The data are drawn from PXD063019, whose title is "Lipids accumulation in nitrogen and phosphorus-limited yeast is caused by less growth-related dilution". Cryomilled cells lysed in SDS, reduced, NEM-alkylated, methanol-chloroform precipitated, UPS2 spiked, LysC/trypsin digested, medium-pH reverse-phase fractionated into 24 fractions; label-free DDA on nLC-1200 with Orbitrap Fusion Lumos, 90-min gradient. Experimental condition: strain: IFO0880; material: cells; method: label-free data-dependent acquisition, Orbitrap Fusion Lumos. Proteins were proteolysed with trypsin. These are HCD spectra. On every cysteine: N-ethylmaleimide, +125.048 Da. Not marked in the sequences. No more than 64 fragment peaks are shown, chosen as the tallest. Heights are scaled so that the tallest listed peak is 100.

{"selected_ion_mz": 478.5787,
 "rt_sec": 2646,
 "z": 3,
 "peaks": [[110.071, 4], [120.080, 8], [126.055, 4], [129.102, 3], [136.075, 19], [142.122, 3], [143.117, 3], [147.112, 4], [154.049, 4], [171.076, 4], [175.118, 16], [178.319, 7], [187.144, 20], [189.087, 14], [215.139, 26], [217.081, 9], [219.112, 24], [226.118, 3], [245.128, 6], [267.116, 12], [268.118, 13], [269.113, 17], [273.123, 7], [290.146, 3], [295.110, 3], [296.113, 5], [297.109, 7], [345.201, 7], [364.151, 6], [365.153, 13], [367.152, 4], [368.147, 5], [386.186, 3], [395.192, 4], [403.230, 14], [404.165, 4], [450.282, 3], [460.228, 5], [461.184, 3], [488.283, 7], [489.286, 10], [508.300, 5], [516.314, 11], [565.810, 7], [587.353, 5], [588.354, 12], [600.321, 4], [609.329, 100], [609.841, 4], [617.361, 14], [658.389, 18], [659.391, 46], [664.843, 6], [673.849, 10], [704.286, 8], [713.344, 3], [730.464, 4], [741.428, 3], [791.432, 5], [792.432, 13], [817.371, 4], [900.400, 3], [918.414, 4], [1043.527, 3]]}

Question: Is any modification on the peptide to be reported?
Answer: The answer is no.

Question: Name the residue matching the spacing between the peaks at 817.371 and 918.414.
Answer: That is a gap of 101.043, so it matches threonine (T) (residue mass 101.048).

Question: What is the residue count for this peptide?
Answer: Length: 12 residues.

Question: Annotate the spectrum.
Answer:
ion	m/z
y(10) 2+	609.329
y(1)	175.118
a(2)	189.087
y(5)	617.361
y(3)	403.230
y(4)	516.314
y(11) 2+	673.849
b(2)	217.081
b(6)	704.286
y(2)-NH3	273.123
y(9) 2+	565.810
y(11)-H2O 2+	664.843
y(8) 2+	508.300
y(10)-H2O 2+	600.321
b(7)	817.371
b(8)	918.414
b(8)-H2O	900.400
y(2)	290.146

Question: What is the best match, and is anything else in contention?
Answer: SESDREITILDR (confident, 99%)

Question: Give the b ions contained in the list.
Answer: b2, b6, b7 and b8.

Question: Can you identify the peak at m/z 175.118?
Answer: m/z 175.118: y(1), the last residue (R), charge 1+.